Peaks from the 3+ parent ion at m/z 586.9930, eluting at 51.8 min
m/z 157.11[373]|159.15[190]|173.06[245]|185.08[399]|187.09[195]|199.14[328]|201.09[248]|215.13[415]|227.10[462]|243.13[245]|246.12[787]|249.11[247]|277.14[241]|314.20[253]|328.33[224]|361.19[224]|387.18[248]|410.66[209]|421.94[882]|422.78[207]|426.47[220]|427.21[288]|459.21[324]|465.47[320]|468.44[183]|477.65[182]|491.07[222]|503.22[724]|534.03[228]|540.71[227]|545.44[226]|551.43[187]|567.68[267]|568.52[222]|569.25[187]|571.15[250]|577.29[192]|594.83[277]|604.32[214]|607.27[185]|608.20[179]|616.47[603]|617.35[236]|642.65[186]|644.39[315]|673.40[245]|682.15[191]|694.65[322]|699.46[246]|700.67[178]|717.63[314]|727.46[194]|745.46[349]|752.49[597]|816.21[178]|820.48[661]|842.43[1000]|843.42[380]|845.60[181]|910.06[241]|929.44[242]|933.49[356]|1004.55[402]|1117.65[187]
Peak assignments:
246.12,y2 +AR
361.19,y3 +D
503.22,y5 +AA
616.47,y6 +L
745.46,y7 +E
842.43,y8 +P
421.94,y8++
929.44,y9 +S
465.47,y9++
277.14,b2 +FE
604.32,b5 +TLL
717.63,b6 +L
459.21,b8++ +LS
157.11,y1-H2O
727.46,y7-H2O
699.46,b6-H2O
249.11,a2
617.35,y6 M+1
843.42,y8 M+1
Candidates, best first:
1. FETLLLLSPELAADAR: near certain, 99%
Elemental formula: C80H131N19O25
Share of listed intensity explained: 40%
Cleavages seen: 10 of 15
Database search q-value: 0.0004
Taxon: Nitratidesulfovibrio vulgaris
Observed mass: 1757.957 Da
Order not fixed by the main ion series: F1-E2, T3-L5, A15-R16

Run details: The sample: organism: Ruminiclostridium cellulolyticum + Desulfovibrio vulgaris + Methanospirillum hungatei + Methanosaeta concilii; strain: H10 + Hildenborough + JF-1 + GP6; material: cells (quad-culture cell pellet); medium: modified VM medium with 10 g/L cellulose. The proteins had been digested by trypsin. Note that the data were acquired on LTQ Orbitrap Elite with HCD fragmentation. Fragment m/z values are accurate only to about 0.5.